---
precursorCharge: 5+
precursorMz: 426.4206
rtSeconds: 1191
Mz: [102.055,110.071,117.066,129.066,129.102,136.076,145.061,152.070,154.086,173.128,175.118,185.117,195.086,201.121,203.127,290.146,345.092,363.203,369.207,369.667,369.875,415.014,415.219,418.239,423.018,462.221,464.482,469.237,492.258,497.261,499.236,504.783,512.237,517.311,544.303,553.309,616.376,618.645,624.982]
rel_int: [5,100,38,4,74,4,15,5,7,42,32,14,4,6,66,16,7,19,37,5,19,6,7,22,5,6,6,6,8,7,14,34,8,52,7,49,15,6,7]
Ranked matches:
- GSIKEM[Oxidation]SHHPPGHTVVKDR, 90%
Modified residues: oxidation on M6 | Chemical formula: C90H146N30O28S | Monoisotopic mass: 2127.0644 Da | Precursor mass error: +1.1 ppm | Matched intensity: 65% | From protein: Sarcoplasmic reticulum histidine-rich calcium-binding protein (HRC, P23327) | Organism: Homo sapiens | Order taken from the database: I3-H9, P11-T14
Fragment annotation:
m/z 102.06: imm(E)
m/z 110.07: imm(H)
m/z 117.07: a2
m/z 145.06: b2
m/z 173.13: int. SI-CO
m/z 175.12: y1
m/z 195.09: int. GH
m/z 201.12: int. SI
m/z 290.15: y2
m/z 369.21: y10+++
m/z 415.01: y18^5
m/z 415.22: y18^5 13C
m/z 418.24: y3
m/z 423.02: precursor-NH3^5
m/z 492.26: int. PGHTV
m/z 504.78: y9++
m/z 512.24: b9++
m/z 517.31: y4
m/z 544.30: y10-H2O++
m/z 553.31: y10++
m/z 616.38: y5

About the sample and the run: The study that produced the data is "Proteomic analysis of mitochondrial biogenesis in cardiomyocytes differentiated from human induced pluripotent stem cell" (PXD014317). The study's record names Homo sapiens and Mus musculus. Recorded for this sample: material: iPSC-derived cardiomyocytes; time: day 105 of differentiation; extract: mitochondria-enriched protein extract. The proteins were cleaved with trypsin. The instrument in this experiment was Q Exactive.